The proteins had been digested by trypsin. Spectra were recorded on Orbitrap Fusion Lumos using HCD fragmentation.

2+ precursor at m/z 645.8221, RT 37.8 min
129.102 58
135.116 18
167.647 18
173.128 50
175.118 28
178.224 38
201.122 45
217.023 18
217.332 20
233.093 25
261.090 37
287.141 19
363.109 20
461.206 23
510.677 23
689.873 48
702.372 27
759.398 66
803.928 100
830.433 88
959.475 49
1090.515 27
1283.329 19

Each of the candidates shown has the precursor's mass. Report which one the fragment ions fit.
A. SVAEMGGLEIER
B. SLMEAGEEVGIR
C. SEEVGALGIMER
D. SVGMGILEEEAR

B - SLMEAGEEVGIR.

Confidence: 99%
Peaks accounted for: y(1) +R = 175.118, y(6) = 702.372, y(7) +G = 759.398, y(8) +A = 830.433, y(9) +E = 959.475, y(10) +M = 1090.515, b(2) +SL = 201.122, b(4) +ME = 461.206, a(2) = 173.128, internal ME-CO = 233.093, internal ME = 261.090